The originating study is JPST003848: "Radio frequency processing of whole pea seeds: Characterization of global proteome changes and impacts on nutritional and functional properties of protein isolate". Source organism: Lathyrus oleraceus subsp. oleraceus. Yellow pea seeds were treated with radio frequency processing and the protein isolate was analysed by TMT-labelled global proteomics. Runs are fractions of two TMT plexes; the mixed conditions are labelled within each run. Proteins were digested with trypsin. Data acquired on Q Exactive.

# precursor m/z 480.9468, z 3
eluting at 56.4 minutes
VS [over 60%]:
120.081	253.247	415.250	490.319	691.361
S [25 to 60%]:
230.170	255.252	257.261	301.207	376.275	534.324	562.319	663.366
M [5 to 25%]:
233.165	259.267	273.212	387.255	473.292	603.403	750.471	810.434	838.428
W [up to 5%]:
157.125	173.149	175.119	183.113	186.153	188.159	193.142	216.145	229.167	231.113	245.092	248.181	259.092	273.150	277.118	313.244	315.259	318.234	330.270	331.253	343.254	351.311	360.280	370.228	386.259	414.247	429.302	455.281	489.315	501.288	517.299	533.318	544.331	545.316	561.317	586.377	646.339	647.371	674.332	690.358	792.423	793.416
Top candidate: (tmt)-ANFEFINK(tmt)
Est. probability: 99%
Modified residues: a TMT 6/10/11-plex tag on the N-terminus and a TMT 6/10/11-plex tag on K8; Calculated mass: 1439.8178 Da; Share of listed intensity explained: 73%; Precursor neutral mass: 1439.819 Da; Order not fixed by the main ion series: none
Labelled peaks: 120.081 F immonium; 230.170 intact tag; 273.212 a1; 277.118 internal FE; 301.207 b1; 376.275 y1; 387.255 a2; 415.250 b2; 473.292 y2-NH3; 490.319 y2; 534.324 a3; 562.319 b3; 586.377 y3-NH3; 603.403 y3; 663.366 a4; 674.332 b4-NH3; 691.361 b4; 750.471 y4; 810.434 a5; 838.428 b5